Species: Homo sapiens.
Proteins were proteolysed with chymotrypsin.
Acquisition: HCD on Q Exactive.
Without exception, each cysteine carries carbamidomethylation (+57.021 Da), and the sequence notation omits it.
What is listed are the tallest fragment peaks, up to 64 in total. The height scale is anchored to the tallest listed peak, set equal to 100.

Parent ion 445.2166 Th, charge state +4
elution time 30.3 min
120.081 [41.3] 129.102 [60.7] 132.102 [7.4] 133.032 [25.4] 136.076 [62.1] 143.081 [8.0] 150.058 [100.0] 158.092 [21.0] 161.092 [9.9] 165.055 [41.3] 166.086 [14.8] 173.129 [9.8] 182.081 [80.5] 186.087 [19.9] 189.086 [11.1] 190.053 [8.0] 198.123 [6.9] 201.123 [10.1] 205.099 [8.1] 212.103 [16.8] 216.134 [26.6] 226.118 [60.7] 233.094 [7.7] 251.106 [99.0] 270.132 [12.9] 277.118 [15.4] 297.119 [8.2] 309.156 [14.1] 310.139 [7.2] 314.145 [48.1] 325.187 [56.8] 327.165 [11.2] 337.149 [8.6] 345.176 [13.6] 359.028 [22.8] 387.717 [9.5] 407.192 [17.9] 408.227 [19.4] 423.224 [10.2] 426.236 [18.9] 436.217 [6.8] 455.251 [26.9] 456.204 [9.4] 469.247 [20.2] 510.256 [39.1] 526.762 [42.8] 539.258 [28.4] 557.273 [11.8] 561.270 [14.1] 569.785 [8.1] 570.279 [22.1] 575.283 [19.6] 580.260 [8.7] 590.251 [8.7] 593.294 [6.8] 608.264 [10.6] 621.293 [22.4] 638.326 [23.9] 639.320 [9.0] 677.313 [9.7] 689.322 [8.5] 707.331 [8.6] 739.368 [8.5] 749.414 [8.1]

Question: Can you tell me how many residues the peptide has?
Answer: 15 residues in total.

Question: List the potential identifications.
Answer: STKRFPGYDSESKEF
Posterior probability: 0.99

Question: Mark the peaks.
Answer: 120.081 is immonium F | 136.076 is immonium Y | 161.092 is a2 | 166.086 is y1 | 189.086 is b2 | 277.118 is y2-H2O | 327.165 is int ESK-H2O | 345.176 is int ESK | 387.717 is b7++ | 423.224 is y3 | 469.247 is b8++ | 510.256 is y4 | 526.762 is b9++ | 561.270 is b10-H2O++ | 570.279 is b10++ | 621.293 is y5-H2O

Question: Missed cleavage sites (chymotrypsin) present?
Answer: 1 missed: after Y8.

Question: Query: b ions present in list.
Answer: b2, b7, b8, b9 and b10.